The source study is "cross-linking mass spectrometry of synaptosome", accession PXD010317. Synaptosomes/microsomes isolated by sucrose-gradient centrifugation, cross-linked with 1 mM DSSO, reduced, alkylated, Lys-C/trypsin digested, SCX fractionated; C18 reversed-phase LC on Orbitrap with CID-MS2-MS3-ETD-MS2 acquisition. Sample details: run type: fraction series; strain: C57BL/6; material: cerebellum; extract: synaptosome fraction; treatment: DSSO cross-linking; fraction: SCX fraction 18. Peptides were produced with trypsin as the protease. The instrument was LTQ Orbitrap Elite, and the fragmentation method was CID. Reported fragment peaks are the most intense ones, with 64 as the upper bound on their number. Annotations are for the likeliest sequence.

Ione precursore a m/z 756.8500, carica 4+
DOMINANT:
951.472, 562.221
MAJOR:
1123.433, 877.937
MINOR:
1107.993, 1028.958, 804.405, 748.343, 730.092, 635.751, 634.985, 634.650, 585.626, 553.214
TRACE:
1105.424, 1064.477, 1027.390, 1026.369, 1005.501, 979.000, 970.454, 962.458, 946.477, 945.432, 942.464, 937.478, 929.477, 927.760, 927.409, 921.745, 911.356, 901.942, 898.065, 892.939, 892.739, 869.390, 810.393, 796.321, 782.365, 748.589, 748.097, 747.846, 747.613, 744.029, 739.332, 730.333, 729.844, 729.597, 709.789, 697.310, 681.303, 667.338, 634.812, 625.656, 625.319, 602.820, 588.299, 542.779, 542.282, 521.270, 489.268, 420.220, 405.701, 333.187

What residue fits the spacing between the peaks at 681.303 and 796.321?
Observed 115.018, residue mass 115.027, matched to aspartate (D).

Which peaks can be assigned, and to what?
* 333.19 = y3
* 405.70 = b7^2
* 420.22 = y4
* 521.27 = y5
* 553.21 = y10-18^2
* 562.22 = y10^2
* 585.63 = b16^3
* 634.65 = b17^3
* 634.81 = b12^2
* 634.99 = b17^3 13C
* 635.75 = y11^2
* 681.30 = y6
* 697.31 = b6
* 796.32 = y7
* 804.41 = b15^2
* 810.39 = b7
* 877.94 = b16^2
* 898.07 = b24^3
* 911.36 = y8
* 942.46 = b17-18^2
* 951.47 = b17^2
* 1028.96 = y18^2
* 1064.48 = y19^2
* 1105.42 = y10-18
* 1107.99 = y20^2
* 1123.43 = y10

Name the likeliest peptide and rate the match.
SHALC[+57.0215]QISAGSRPLEFFPDDDC[+57.0215]TSSAR [0.99]